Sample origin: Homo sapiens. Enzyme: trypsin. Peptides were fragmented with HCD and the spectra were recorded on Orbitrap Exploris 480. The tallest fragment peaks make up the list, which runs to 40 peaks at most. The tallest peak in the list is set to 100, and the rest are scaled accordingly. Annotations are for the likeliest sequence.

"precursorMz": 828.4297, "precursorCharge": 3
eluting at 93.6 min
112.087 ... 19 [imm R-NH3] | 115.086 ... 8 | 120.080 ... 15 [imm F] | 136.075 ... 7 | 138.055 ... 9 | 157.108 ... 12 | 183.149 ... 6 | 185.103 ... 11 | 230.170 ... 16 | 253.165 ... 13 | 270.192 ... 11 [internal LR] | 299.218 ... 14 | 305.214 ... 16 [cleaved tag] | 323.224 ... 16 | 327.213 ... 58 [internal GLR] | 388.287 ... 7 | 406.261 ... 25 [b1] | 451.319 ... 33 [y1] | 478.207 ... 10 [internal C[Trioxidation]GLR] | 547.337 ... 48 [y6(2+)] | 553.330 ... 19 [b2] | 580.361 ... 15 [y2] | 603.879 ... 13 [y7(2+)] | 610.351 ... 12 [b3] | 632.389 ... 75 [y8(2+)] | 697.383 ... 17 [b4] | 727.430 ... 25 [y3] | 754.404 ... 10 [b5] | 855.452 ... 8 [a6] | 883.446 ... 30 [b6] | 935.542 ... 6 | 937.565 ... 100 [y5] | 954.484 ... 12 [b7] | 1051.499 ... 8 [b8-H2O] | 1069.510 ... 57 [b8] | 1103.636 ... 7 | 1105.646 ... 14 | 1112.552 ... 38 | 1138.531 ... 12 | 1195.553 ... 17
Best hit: [TMTpro]-TFGSGEADC[Trioxidation]GLRPLFEK[TMTpro] [probable]
PTMs: a TMTpro tag on the N-terminus, trioxidation on C9 and a TMTpro tag on K17 | Calculated mass: 2482.2659 Da | Bond coverage: 15 of 16 | Observed mass: 2482.267 Da | Residues the ladder does not order: P13-L14